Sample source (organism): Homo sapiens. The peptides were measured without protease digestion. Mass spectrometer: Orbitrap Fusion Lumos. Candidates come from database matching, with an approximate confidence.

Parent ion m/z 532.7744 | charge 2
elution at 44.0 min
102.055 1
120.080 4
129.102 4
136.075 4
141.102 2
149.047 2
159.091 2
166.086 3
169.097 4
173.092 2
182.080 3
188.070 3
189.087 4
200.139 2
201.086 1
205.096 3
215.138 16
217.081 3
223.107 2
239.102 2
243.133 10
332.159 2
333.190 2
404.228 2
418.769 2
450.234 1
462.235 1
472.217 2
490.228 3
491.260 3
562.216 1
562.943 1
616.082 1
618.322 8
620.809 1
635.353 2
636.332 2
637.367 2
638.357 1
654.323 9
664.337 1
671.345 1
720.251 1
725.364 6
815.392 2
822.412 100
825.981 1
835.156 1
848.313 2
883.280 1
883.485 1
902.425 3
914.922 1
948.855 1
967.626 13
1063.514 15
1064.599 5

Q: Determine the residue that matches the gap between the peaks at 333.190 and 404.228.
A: A gap of 71.038 fits alanine (A), residue mass 71.037.

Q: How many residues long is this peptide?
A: Length: 9 residues.

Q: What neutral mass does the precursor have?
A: The m/z less the proton mass (1.00728), all multiplied by 2, is 1063.534 Da.

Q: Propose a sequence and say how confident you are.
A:
- LEPAYSAKW | 0.99

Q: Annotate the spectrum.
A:
- 822.412: y7
- 215.138: a2
- 243.133: b2
- 654.323: y5
- 618.322: internal-PAYSAK
- 725.364: y6
- 169.097: internal-PA
- 136.075: Y immonium
- 205.096: y1
- 491.260: y4
- 490.228: internal-PAYSA
- 141.102: internal-PA-CO
- 332.159: internal-PAY
- 404.228: y3
- 200.139: internal-AK
- 333.190: y2
- 159.091: W immonium
- 450.234: internal-YSAK
- 102.055: E immonium

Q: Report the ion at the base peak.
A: At m/z 822.412 the ion is y7, which denotes the last 7 residues (PAYSAKW), charge 1+.

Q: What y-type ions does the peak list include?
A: y1, y2, y3, y4, y5, y6 and y7.

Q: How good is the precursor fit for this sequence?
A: Error in ppm: +0.4 (calculated m/z 532.7742).

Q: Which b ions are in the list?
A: b2.